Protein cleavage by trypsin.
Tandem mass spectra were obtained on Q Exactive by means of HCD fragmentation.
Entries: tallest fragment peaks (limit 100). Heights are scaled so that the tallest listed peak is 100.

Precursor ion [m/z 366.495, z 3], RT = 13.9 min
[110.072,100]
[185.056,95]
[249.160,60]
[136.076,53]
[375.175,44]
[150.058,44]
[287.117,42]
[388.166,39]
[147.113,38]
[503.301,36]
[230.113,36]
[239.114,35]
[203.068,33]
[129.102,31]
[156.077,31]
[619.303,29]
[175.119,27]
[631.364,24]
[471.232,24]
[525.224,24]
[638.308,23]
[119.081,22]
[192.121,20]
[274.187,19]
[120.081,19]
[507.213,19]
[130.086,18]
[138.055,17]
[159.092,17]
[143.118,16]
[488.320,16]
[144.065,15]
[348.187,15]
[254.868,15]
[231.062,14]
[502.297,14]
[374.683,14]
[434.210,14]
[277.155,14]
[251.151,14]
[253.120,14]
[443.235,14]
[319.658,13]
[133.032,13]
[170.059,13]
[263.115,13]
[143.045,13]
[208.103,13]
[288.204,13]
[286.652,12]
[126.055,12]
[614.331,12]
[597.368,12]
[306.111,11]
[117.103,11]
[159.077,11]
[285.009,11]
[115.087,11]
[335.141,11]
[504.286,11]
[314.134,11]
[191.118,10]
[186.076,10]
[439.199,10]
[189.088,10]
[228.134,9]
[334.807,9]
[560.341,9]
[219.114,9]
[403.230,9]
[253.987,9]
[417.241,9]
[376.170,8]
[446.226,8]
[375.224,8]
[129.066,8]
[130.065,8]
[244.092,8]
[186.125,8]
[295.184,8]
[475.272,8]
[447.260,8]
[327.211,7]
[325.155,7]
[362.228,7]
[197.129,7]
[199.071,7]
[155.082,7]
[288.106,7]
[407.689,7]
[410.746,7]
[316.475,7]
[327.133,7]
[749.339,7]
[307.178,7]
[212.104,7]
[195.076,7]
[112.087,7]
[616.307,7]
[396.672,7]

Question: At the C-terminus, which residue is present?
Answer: Methionine, i.e. M.

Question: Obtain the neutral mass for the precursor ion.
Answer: Take the m/z, subtract 1.00728, multiply what remains by 3, and you get 1096.463 Da.

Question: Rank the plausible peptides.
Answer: DDTQIHTHM [high, 99%]

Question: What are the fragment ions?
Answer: 110.072 = imm. H, 375.175 = y6-NH3++, 150.058 = y1, 287.117 = y2, 388.166 = y3, 203.068 = a2, 525.224 = y4, 638.308 = y5, 507.213 = y4-H2O, 231.062 = b2, 374.683 = y6-H2O++, 434.210 = y7++, 319.658 = y5++, 263.115 = y4++, 376.170 = int(HTH), 749.339 = y6-NH3

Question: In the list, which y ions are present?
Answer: y1, y2, y3, y4, y5 and y7.

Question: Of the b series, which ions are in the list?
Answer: b2.